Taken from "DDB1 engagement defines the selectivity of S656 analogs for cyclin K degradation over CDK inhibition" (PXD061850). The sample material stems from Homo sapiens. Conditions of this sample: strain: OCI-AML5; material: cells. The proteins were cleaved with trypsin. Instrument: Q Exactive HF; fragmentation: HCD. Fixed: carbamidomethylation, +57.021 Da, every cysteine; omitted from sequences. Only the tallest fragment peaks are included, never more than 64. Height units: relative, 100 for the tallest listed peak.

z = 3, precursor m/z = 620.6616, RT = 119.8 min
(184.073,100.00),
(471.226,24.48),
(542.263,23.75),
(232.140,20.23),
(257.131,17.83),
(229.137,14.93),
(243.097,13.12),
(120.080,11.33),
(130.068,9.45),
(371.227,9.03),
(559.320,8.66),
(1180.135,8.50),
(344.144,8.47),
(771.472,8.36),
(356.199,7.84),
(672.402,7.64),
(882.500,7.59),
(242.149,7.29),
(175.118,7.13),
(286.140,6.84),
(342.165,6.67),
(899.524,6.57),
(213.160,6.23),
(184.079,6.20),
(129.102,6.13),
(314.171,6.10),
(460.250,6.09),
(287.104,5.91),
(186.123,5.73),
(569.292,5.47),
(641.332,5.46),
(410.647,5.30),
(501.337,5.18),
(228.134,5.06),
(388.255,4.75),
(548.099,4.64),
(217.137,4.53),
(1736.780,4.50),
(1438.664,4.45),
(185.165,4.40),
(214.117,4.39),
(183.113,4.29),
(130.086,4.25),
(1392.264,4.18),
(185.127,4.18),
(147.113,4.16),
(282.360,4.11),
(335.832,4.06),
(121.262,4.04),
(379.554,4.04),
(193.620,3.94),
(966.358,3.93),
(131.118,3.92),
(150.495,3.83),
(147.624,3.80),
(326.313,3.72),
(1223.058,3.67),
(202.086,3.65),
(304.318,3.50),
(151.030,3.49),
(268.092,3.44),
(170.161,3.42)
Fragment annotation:
147.113: y_1 +K
388.255: y_3 +QL
501.337: y_4 +L
257.131: b_2 +(+26.02)-MV
356.199: b_3 +V
471.226: b_4 +D
542.263: b_5 +A
641.332: b_6 +V
129.102: y_1-H2O
130.086: y_1-NH3
371.227: y_3-NH3
130.068: a_1
229.137: a_2
286.140: internal VDA
314.171: internal VVD
344.144: internal LDD
Likeliest peptide: (+26.02)-MVVDAVMMLDDLLQLK (probable, 90%)
PTMs: an acetaldehyde adduct on the N-terminus
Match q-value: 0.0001
From protein: T-complex protein 1 subunit eta (CCT7, Q99832)
Protein's organism: Homo sapiens
Precursor neutral mass: 1858.963 Da